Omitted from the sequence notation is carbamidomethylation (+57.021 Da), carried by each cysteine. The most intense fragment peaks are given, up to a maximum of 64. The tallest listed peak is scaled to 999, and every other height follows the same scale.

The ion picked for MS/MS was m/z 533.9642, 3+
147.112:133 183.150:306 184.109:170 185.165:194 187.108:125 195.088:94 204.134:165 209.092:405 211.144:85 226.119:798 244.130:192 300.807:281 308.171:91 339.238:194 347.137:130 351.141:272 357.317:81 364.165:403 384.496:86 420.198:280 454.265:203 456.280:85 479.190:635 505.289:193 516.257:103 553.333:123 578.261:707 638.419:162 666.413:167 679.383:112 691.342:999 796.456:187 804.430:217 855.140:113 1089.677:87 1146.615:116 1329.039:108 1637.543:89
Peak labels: y1 147.112, y2 204.134, y3 364.165, y4 479.190, y5 578.261, y6 691.342, y7 804.430, y10 1146.615, b2 244.130, b4 454.265, b7 796.456, y2-NH3 187.108, y3-NH3 347.137, b2-H2O 226.119, b6-H2O 679.383, internal PL-CO 183.150, internal PL 211.144, internal KPL 339.238, internal LKDV 456.280, internal PLKDV 553.333, internal PLKDVI 666.413
Peptide candidates:
* DKPLKDVIIVDCGK (0.99)
Molecular formula: C70H122N18O22S | Precursor error: +0.4 ppm | Cleavages seen: 9 of 13 | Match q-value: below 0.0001 | Taxon: Rattus norvegicus | Neutral mass: 1598.871 Da

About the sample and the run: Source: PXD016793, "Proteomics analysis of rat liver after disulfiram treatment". The origin of the sample is Rattus norvegicus. Liver homogenized in sodium deoxycholate buffer, reduced/alkylated (TCEP, chloroacetamide), trypsin digested, SDB-RPS StageTip cleanup; nanoLC C18 120 min gradient, Q Exactive HF-X DDA top20 HCD positive mode; MaxQuant LFQ. Recorded for this sample: strain: Sprague-Dawley; material: liver; treatment: disulfiram; dose: 100 mg/kg body weight; medium: standard diet; time: 12 weeks. Peptides were generated by digestion with trypsin. Spectra were acquired by HCD fragmentation.